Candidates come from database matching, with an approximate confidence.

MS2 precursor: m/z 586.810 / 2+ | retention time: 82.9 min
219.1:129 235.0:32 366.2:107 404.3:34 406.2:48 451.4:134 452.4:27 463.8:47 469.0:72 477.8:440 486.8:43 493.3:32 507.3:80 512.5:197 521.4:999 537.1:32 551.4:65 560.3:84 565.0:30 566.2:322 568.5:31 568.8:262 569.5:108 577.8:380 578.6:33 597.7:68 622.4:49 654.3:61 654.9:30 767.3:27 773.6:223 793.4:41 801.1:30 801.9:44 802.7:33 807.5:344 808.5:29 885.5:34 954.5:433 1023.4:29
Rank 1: [TMTpro]-TSEGQFSL 99%
Modifications: a TMTpro tag on the N-terminus | Monoisotopic mass: 1171.6046 Da | Share of listed intensity explained: 31% | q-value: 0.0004 | From protein: Zinc finger protein 740 (Znf740, Q6NZQ6) | Residues: 173-180 | Species: Mus musculus | Precursor neutral mass: 1171.605 Da
Ion assignments:
219.1 129 y2
235.0 32 unassigned
366.2 107 y3
404.3 34 unassigned
406.2 48 b1
451.4 134 unassigned
452.4 27 unassigned
463.8 47 unassigned
469.0 72 unassigned
477.8 440 unassigned
486.8 43 unassigned
493.3 32 b2
507.3 80 unassigned
512.5 197 unassigned
521.4 999 unassigned
537.1 32 unassigned
551.4 65 y5
560.3 84 unassigned
565.0 30 unassigned
566.2 322 unassigned
568.5 31 unassigned
568.8 262 unassigned
569.5 108 unassigned
577.8 380 prec-18^2+
578.6 33 unassigned
597.7 68 unassigned
622.4 49 b3
654.3 61 unassigned
654.9 30 unassigned
767.3 27 y7
773.6 223 unassigned
793.4 41 unassigned
801.1 30 unassigned
801.9 44 unassigned
802.7 33 unassigned
807.5 344 b5
808.5 29 b5 iso1
885.5 34 unassigned
954.5 433 b6
1023.4 29 unassigned

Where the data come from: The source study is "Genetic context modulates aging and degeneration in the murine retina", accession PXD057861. Taxon: Mus musculus. The sample: material: retina; mixed conditions: nine mouse strains at 4, 12 and 18 months, both sexes, plus pooled carrier channel. Cleaved with trypsin. Which instrument and fragmentation? Orbitrap Eclipse and CID. Low-resolution MS/MS; allow 0.5 m/z on fragment masses.